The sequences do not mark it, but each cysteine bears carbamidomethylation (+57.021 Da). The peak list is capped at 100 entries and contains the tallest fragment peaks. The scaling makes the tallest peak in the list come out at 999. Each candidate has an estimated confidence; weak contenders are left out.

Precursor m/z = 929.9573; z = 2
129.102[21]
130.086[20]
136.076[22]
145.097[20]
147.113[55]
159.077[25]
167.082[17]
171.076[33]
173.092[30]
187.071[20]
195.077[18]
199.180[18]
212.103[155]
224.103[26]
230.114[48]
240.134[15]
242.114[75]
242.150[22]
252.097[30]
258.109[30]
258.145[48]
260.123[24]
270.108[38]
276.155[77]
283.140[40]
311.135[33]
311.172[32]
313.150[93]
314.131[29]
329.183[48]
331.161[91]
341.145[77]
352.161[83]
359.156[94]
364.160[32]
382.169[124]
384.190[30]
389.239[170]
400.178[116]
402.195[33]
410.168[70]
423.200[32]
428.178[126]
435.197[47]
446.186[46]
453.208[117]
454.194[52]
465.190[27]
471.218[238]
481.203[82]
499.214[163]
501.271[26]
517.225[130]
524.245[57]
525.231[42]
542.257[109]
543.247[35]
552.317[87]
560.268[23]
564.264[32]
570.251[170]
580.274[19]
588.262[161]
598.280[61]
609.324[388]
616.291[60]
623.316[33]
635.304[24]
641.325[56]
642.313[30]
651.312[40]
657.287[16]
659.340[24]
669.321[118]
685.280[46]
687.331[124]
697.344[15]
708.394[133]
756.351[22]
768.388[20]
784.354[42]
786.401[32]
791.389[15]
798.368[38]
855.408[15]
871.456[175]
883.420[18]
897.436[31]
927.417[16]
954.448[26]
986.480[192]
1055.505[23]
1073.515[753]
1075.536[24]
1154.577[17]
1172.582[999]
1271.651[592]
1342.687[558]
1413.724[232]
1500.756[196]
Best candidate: ASAT(+27.99)SAAVVSDYVGYLEK (85%) / something unlisted (15%)
Modified residues: formylation on T4 | Calculated monoisotopic mass: 1857.8996 Da | Matched intensity: 70% | Bonds covered: 15 of 17 | Observed mass: 1857.900 Da
Interpreted peaks: [(147.11, "y1"), (276.16, "y2"), (389.24, "y3"), (609.32, "y5"), (708.39, "y6"), (871.46, "y7"), (986.48, "y8"), (1073.52, "y9"), (1172.58, "y10"), (1271.65, "y11"), (1342.69, "y12"), (1413.72, "y13"), (1500.76, "y14"), (159.08, "b2"), (230.11, "b3"), (359.16, "b4"), (446.19, "b5"), (517.23, "b6"), (588.26, "b7"), (687.33, "b8"), (786.40, "b9"), (129.10, "y1-H2O"), (130.09, "y1-NH3"), (258.15, "y2-H2O"), (1055.51, "y9-H2O"), (1154.58, "y10-H2O"), (212.10, "b3-H2O"), (341.15, "b4-H2O"), (428.18, "b5-H2O"), (499.21, "b6-H2O"), (570.25, "b7-H2O"), (669.32, "b8-H2O"), (768.39, "b9-H2O"), (331.16, "a4"), (560.27, "a7"), (659.34, "a8"), (242.15, "int AAV"), (329.18, "int SAAV"), (136.08, "immonium Y")]

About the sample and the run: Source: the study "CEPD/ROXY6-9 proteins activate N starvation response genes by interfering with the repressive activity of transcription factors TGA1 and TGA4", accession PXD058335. Origin (species): Arabidopsis thaliana. Conditions of this sample: strain: Col-0; material: root; treatment: biotin 150 µM, 1 h; extract: streptavidin pull-down of biotinylated proteins. Proteolytic enzyme: trypsin. The instrument in this experiment was Q Exactive HF. Fragment m/z values are singly charged equivalents where a charge could be assigned, and as recorded otherwise.